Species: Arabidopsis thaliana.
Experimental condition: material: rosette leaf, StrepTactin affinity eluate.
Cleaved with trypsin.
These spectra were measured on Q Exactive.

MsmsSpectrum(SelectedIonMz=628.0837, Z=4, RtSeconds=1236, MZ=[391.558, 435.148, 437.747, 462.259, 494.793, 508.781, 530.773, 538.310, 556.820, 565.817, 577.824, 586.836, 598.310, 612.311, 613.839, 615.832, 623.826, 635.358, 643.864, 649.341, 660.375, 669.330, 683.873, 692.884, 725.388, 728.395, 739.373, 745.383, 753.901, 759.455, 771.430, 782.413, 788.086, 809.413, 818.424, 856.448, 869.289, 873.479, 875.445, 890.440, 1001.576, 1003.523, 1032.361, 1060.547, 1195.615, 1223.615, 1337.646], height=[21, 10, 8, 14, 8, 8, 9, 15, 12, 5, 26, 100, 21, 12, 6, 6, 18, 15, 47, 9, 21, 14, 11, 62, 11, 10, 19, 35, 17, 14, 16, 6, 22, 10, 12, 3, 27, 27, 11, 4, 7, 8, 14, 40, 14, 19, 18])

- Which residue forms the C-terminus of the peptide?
  R, arginine.

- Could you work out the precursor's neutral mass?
  2508.306 Da = 4 × (m/z − 1.00728).

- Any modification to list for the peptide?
  Negative.

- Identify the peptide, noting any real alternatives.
  FKERVVDEGYNPSYGARPLRR
Chance of being right: 99%

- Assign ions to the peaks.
  391.558: y10 3+
437.747: b7 2+
494.793: y8 2+
530.773: b9 2+
538.310: y9 2+
577.824: y10-H2O 2+
586.836: y10 2+
612.311: b10 2+
623.826: precursor-NH3 4+
643.864: y11 2+
660.375: b5
669.330: b11 2+
725.388: y12 2+
745.383: y19 3+
753.901: y13 2+
759.455: b6
788.086: y20 3+
809.413: y14-H2O 2+
818.424: y14 2+
1003.523: b8
1060.547: b9
1195.615: a10
1223.615: b10
1337.646: b11

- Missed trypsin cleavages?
  3 altogether: after K2, R4 and R20.

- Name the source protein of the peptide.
  Chaperone protein ClpC1, chloroplastic (CLPC1, Q9FI56), residues 850 to 870; it is shared, with other genes numbering 1.

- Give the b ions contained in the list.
  b5, b6, b7, b8, b9, b10 and b11.